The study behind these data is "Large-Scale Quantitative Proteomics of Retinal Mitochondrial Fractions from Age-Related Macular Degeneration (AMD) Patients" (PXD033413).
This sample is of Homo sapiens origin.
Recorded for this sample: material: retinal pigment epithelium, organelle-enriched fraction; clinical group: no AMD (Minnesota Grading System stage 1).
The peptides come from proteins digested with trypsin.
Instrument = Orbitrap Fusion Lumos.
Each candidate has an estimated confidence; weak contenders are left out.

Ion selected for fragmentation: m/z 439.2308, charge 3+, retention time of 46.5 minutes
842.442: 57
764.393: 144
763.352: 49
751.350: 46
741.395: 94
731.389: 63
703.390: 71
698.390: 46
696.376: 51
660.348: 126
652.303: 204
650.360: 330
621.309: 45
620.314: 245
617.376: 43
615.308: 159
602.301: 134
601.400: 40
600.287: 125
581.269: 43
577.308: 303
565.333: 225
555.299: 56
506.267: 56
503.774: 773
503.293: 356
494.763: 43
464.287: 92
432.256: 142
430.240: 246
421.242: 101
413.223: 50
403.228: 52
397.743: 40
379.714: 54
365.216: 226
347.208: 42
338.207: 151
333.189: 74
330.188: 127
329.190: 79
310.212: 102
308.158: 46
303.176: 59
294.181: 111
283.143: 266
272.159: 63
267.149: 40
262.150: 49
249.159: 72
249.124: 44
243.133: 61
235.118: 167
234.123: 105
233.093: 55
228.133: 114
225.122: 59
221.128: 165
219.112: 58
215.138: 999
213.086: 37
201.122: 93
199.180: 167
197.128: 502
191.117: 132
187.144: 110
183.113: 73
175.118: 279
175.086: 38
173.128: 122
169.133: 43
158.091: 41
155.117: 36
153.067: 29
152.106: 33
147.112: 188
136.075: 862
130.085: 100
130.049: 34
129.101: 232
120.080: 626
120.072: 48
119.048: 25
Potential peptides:
* HPLTGGGMTVAFK | 99%
Modified residues: none; Precursor mass error: -3.7 ppm; Matched intensity: 24%; Bonds covered: 8 of 12; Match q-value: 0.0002
Interpreted peaks:
mz,ion
120.080,F immonium
129.101,y1-H2O
130.085,y1-NH3
147.112,y1
183.113,y3(2+)
235.118,b2
272.159,int(LTG)
294.181,y2
330.188,b3-H2O
347.208,y3-H2O
365.216,y3
464.287,y4
506.267,b5
565.333,y5
602.301,b7-H2O
620.314,b7
696.376,y6
751.350,b8